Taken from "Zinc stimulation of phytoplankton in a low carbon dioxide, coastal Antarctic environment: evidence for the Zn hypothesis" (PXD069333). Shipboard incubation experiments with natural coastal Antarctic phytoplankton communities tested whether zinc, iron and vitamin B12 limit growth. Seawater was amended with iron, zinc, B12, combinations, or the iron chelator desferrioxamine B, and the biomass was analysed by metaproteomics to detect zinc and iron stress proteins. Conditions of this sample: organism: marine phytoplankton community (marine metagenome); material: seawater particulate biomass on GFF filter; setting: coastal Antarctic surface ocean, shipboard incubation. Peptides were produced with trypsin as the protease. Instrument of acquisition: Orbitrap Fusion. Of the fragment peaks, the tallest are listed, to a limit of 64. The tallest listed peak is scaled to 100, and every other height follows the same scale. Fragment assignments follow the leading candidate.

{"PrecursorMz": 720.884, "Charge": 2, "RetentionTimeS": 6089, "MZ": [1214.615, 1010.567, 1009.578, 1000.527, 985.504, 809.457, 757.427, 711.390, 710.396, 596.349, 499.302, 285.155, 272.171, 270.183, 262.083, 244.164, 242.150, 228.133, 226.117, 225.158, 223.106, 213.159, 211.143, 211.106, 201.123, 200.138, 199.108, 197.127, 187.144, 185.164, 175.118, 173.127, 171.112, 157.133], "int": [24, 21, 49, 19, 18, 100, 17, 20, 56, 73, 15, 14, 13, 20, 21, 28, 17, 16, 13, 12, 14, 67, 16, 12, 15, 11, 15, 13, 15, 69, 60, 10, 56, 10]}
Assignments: y8 (809.457); y6 (596.349); int IV-28 (185.164); int IV (213.159); y1 (175.118); y7 (710.396); b2 (171.112); y10 (1009.578); int NM[Oxidation] (262.083); int LP (211.143); int LN (228.133); y5 (499.302); int SI (201.123); b3 (285.155); y2 (272.171); int LN-28 (200.138); int SI-28 (173.127)
Possible identities:
* GLNM[Oxidation]SIVNPGGLPR (confidence 0.99)
Molecular formula: C61H105N19O19S
Monoisotopic mass: 1439.7555 Da
Share of listed intensity explained: 70%
Bonds covered: 9 of 13
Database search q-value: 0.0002
Stretches of unproven order: G1-L2, S5-I6, G10-L12